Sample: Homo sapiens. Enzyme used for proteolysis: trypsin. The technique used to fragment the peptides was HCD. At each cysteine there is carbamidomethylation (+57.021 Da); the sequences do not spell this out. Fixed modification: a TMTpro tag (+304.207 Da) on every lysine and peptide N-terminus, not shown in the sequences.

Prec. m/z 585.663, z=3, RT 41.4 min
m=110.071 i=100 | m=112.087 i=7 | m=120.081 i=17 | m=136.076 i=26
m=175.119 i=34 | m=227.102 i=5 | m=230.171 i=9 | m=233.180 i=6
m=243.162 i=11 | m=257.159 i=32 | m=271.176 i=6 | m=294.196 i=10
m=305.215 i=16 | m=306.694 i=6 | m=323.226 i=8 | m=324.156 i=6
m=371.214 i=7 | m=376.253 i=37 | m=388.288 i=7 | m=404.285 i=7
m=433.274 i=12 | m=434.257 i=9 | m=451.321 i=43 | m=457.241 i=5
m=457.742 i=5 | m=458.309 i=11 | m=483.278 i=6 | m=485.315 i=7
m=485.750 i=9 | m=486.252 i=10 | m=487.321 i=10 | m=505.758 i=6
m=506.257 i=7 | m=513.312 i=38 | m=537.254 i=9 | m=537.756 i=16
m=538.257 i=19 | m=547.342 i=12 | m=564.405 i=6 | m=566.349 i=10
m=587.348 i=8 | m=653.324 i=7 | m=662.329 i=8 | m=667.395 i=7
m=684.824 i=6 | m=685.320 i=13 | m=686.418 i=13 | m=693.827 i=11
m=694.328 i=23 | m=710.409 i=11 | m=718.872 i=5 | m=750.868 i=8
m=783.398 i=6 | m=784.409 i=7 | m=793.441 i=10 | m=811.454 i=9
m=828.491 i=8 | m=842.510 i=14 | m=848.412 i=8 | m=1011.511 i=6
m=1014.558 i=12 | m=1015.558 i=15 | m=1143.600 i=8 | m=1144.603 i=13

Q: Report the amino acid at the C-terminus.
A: R = arginine.

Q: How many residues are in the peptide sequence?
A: Length: 14 residues.

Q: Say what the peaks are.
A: 110.071 (imm H), 513.312 (b_2), 376.253 (b_1), 175.119 (y_1), 257.159 (b_2^2), 305.215 (tag ion), 842.510 (y_8), 686.418 (y_6), 1014.558 (y_10), 458.309 (y_4), 486.252 (b_7^2 M+1), 485.750 (b_7^2), 1143.600 (y_11), 587.348 (y_5), 112.087 (imm R-NH3), 485.315 (a_2), 371.214 (b_4^2), 271.176 (y_2-NH3), 306.694 (b_3^2), 457.742 (b_6^2 M+1), 457.241 (b_6^2)

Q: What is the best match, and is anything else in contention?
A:
1) AHVEGDGVVEGIIR (almost certain, 99%)

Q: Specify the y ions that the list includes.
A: y1, y4, y5, y6, y8, y10 and y11.

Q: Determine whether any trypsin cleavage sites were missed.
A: None.

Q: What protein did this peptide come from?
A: Structural maintenance of chromosomes flexible hinge domain-containing protein 1 (SMCHD1, A6NHR9), residues 415 to 428.